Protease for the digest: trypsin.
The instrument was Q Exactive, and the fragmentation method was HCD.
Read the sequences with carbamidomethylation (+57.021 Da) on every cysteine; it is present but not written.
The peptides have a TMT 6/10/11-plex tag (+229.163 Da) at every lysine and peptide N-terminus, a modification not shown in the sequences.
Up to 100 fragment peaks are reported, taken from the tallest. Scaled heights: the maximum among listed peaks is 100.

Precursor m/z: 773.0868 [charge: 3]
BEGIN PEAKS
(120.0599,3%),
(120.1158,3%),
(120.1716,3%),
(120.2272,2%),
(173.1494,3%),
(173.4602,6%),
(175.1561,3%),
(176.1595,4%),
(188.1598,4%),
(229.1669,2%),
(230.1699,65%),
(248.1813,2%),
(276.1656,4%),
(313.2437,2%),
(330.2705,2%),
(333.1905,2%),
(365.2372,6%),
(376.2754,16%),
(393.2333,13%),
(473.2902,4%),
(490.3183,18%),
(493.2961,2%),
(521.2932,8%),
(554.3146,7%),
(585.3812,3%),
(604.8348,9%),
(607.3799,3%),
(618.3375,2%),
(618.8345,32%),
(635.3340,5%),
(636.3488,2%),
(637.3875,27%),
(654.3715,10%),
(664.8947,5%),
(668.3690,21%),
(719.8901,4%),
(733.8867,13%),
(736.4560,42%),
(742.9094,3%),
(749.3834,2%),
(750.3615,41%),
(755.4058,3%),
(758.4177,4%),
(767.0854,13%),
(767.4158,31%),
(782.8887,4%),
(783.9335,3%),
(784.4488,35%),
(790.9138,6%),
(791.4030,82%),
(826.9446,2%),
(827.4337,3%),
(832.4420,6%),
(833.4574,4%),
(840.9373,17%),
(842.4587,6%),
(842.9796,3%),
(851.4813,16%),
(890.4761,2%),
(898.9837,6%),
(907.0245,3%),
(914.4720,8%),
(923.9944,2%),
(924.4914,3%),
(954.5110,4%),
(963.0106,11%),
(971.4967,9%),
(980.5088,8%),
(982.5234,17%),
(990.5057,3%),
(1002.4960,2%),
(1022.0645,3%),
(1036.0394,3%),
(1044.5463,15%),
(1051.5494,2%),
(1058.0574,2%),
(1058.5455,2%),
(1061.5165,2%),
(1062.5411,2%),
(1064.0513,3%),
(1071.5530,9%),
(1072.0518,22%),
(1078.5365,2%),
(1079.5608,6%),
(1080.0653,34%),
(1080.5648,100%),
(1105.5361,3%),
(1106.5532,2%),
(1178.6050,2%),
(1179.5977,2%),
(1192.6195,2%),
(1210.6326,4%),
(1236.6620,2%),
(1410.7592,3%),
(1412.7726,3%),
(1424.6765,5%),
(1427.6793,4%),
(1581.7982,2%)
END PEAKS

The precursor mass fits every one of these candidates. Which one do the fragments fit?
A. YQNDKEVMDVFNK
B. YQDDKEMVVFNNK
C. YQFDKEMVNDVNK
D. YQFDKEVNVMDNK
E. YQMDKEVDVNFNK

Choice A, YQNDKEVMDVFNK. Matched b and y ions per candidate: 24 for A, 8 for B, 9 for C, 9 for D and 11 for E.

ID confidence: 99%
Peak annotations:
mz,ion
791.4030,b9^2+
230.1699,tag ion
736.4560,y4
750.3615,b4
784.4488,y9^2+
618.8345,b6^2+
767.4158,precursor-17^3+
637.3875,y3
668.3690,b7^2+
490.3183,y2
982.5234,y6
840.9373,b10^2+
376.2754,y1
851.4813,y5
767.0854,precursor-18^3+
393.2333,b1
733.8867,b8^2+
963.0106,y12^2+
971.4967,b12^2+
521.2932,b2
914.4720,b11^2+
554.3146,b5^2+
365.2372,a1
898.9837,y11^2+
635.3340,b3
1210.6326,y8
782.8887,b9-17^2+
473.2902,y2-17
890.4761,y11-17^2+
1192.6195,y8-18
1236.6620,b6
1581.7982,b9
493.2961,a2